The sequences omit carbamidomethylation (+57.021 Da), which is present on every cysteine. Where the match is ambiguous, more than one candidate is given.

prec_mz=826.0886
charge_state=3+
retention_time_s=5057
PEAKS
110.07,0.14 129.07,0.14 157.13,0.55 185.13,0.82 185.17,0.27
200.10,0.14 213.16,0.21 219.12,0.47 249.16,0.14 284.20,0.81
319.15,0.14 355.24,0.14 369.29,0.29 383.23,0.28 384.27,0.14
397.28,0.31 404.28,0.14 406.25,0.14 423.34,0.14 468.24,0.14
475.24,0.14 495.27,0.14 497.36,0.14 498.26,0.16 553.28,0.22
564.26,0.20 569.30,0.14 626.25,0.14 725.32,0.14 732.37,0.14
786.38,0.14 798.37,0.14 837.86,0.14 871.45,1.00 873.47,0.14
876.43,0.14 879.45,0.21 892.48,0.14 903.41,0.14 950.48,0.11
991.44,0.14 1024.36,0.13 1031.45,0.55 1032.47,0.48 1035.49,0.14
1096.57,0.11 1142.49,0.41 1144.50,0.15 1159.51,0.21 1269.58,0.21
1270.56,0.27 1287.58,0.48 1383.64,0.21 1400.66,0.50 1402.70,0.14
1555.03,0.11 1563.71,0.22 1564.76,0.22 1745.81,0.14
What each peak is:
383.23 y3 +HVK
498.26 y4 +D
871.45 y7 +PFE
1031.45 y8 +C
1159.51 y9 +Q
1287.58 y10 +Q
1400.66 y11 +L
1563.71 y12 +Y
185.13 b2 +AL
284.20 b3 +V
397.28 b4 +L
1142.49 y9-NH3
1269.58 y10-H2O
1270.56 y10-NH3
1383.64 y11-NH3
1745.81 y14-NH3
157.13 a2
200.10 AQ internal
110.07 immonium H
Sequence: ALVLVAFAQYLQQCPFEDHVK
Chance of being right: 99%
Modifications: only the fixed ones; Elemental formula: C115H174N28O31S; Calculated mass: 2475.2621 Da; Error: -7.3 ppm; Cleavages seen: 11 of 20; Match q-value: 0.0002; Precursor neutral mass: 2475.244 Da

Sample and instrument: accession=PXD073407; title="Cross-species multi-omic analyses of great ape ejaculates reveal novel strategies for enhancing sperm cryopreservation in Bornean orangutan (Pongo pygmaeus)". Species in the dataset: Pan troglodytes and Pongo pygmaeus. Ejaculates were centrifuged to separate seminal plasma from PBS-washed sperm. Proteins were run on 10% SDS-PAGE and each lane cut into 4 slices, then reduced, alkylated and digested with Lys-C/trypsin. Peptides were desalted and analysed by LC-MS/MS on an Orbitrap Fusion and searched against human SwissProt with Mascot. The sample: material: sperm cells. The sample was digested using trypsin. Run on Orbitrap Fusion.